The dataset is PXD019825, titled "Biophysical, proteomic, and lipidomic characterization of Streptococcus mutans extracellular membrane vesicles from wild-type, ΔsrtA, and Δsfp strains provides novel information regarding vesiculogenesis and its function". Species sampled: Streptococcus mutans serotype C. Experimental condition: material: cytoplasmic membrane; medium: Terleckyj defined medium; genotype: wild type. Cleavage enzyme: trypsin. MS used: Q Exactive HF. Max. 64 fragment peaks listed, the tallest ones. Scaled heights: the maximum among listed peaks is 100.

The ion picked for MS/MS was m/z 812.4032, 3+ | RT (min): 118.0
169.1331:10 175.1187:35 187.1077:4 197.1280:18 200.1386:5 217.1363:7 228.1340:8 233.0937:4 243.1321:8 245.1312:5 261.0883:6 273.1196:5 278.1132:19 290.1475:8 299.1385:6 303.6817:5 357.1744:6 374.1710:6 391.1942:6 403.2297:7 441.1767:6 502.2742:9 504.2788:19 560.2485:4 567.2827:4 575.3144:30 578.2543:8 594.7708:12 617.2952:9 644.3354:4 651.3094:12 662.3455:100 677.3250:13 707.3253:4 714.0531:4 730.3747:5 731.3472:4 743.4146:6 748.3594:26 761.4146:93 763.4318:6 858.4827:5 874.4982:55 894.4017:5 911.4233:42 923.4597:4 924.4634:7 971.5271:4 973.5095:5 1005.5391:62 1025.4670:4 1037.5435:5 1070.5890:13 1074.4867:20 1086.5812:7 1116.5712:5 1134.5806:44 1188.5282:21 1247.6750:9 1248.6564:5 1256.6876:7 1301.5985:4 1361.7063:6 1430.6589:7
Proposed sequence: YGNKDVAYYNLEMLVSATLDR (probable)
PTMs: none | Elemental formula: C108H167N27O35S | Intensity explained: 83% | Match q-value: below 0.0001 | Protein's organism: Streptococcus mutans
Marked peaks: 175.1187 [y1]; 187.1077 [VS internal]; 200.1386 [NL-CO internal]; 217.1363 [ML-CO internal]; 228.1340 [NL internal]; 233.0937 [EM-CO internal]; 243.1321 [LE internal]; 245.1312 [ML internal]; 261.0883 [EM internal]; 273.1196 [y2-NH3]; 278.1132 [YN internal]; 290.1475 [y2]; 357.1744 [NLE internal]; 374.1710 [LEM internal]; 391.1942 [YNL internal]; 403.2297 [y3]; 441.1767 [YYN internal]; 504.2788 [y4]; 560.2485 [b5-H2O]; 575.3144 [y5]; 578.2543 [b5]; 594.7708 [b10^2]; 644.3354 [y6-H2O]; 651.3094 [b11^2]; 662.3455 [y6]; 677.3250 [b6]; 707.3253 [b12-NH3^2]; 748.3594 [b7]; 761.4146 [y7]; 874.4982 [y8]; 894.4017 [b8-NH3]; 911.4233 [b8]; 1005.5391 [y9]; 1074.4867 [b9]; 1116.5712 [y10-H2O]; 1134.5806 [y10]; 1188.5282 [b10]; 1247.6750 [y11]; 1361.7063 [y12]; 1430.6589 [b12]